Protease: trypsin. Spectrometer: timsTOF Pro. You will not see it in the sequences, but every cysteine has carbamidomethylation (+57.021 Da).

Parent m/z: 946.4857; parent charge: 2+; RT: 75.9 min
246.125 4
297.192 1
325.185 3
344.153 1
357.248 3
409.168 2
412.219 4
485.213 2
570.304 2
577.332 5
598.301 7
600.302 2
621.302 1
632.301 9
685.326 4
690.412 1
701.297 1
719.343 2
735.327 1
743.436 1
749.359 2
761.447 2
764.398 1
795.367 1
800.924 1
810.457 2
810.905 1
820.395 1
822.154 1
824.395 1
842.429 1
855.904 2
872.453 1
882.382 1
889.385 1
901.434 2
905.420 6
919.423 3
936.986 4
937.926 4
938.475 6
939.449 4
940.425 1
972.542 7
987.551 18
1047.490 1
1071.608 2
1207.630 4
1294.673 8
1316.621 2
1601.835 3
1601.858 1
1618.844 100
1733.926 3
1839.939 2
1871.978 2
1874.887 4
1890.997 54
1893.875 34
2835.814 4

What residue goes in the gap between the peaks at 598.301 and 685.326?
The peaks are 87.025 apart, matching serine (S) with residue mass 87.032.

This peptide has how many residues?
17 residues in total.

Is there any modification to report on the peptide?
No, none to report.

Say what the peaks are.
y3 (357.248), y5 (577.332), y6 (690.412), y7 (761.447), y9 (987.551), y11 (1207.630), y12 (1294.673), y15 (1618.844), b4 (485.213), b5 (598.301), b6 (685.326), b8 (905.420), y15-NH3 (1601.835), y15-H2O^2 (800.924), a2 (246.125), a5 (570.304), IPN internal (325.185), PNLS internal (412.219), PNLSGY internal (632.301)

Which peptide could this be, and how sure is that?
CIPNLSGYPEAIGYPIK
Match confidence: 0.99

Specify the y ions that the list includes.
y3, y5, y6, y7, y9, y11, y12 and y15.

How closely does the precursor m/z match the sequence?
Expected m/z 946.4848; deviation +1.0 ppm.

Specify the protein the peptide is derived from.
Properdin P factor 3 (pfc3, A8YQG5, Oncorhynchus mykiss), residues 398 to 414; the same sequence is also encoded elsewhere (other genes: 2).